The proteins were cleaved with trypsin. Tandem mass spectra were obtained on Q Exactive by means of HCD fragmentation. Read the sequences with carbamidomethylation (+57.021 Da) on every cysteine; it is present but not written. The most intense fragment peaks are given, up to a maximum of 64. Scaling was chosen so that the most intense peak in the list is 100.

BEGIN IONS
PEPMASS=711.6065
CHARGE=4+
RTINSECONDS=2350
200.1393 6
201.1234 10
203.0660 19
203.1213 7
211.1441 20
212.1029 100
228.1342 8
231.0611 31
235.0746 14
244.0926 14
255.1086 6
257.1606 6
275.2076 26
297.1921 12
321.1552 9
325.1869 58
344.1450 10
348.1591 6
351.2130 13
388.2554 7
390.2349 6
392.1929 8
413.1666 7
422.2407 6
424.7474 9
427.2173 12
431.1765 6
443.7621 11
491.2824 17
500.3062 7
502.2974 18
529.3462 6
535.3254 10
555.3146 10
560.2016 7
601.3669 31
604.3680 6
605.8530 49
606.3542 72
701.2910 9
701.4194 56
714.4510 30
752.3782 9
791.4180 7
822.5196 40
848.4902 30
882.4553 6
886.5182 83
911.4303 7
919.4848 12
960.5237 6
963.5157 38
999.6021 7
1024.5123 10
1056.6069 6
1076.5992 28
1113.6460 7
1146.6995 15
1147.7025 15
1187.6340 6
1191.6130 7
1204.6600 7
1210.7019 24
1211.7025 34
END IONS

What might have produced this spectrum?
DDLSM(ox)LSEHPIINGTQIDFPITDKK, 0.99

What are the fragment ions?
{"y6": 701.42, "y8": 963.52, "b2": 231.06, "y7": 848.49, "y9": 1076.60, "y2": 275.21, "a2": 203.07, "y4": 491.28, "y6^2": 351.21, "internal PITD": 427.22, "internal PITDK": 555.31, "b3": 344.15, "y7^2": 424.75, "b4-H2O": 413.17, "y10": 1204.66, "b5-H2O": 560.20, "y10-NH3": 1187.63, "y3": 390.23, "y17-NH3^2": 960.52, "y5": 604.37, "b4": 431.18, "internal LSM(ox)": 348.16}

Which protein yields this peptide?
Bifunctional protein PyrR (pyrR, A3DE09, Acetivibrio thermocellus), residues 74 to 98.